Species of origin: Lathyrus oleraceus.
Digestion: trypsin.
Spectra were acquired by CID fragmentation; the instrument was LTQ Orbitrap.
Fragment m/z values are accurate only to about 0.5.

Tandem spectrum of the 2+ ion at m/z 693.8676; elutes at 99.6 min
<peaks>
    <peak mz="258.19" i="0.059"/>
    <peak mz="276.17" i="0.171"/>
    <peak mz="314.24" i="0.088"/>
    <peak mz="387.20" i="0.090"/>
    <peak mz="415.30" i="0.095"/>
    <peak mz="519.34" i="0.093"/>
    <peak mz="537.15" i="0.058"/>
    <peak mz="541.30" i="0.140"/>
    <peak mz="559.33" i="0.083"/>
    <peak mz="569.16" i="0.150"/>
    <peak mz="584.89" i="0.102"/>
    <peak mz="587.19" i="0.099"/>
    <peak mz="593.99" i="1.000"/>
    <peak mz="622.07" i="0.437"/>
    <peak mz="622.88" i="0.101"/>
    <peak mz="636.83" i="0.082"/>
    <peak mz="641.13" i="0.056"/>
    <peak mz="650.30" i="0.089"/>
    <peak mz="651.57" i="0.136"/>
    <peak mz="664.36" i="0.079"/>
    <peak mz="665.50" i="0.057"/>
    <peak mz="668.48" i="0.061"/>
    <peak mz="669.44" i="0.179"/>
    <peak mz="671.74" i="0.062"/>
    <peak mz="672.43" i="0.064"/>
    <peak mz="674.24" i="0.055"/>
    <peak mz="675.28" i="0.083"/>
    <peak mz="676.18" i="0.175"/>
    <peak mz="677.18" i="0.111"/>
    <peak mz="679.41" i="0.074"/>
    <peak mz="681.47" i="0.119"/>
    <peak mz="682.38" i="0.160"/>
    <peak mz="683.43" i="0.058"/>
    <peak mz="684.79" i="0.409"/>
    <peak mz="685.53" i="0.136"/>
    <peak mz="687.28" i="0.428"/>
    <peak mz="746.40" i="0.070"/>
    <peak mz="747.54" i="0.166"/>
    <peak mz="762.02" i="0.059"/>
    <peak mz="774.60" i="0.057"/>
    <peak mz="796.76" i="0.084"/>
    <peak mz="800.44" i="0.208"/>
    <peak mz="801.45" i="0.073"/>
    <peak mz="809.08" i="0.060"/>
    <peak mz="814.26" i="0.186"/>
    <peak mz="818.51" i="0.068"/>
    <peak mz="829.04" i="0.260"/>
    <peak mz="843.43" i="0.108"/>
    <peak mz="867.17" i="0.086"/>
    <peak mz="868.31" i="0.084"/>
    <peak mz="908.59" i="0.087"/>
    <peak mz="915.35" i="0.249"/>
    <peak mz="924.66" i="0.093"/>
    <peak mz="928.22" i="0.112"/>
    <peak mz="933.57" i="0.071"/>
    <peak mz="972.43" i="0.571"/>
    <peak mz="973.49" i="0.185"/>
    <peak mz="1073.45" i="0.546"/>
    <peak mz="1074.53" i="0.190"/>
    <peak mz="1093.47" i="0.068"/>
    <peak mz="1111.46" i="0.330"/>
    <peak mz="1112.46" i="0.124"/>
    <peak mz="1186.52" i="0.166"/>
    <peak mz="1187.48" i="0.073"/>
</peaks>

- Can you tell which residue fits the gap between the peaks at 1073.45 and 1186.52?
  Gap 113.07: leucine or isoleucine (L/I), residue mass 113.08.

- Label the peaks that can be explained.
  {"276.17": "y2", "519.34": "y4", "687.28": "y6", "800.44": "y7", "915.35": "y8", "972.43": "y9", "1073.45": "y10", "537.15": "y10++", "1186.52": "y11", "593.99": "y11++", "650.30": "y12++", "314.24": "b3", "415.30": "b4", "587.19": "b6", "1111.46": "b11", "258.19": "y2-H2O", "569.16": "b6-H2O", "682.38": "b7-H2O", "1093.47": "b11-H2O", "387.20": "a4", "684.79": "parent-H2O++", "683.43": "b7-H2O isotope", "801.45": "y7 isotope", "973.49": "y9 isotope", "1074.53": "y10 isotope", "1112.46": "b11 isotope", "1187.48": "y11 isotope"}

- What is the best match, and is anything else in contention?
  SIITGDLPAGWEK (confident)

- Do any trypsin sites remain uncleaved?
  No, none.

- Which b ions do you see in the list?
  b3, b4, b6 and b11.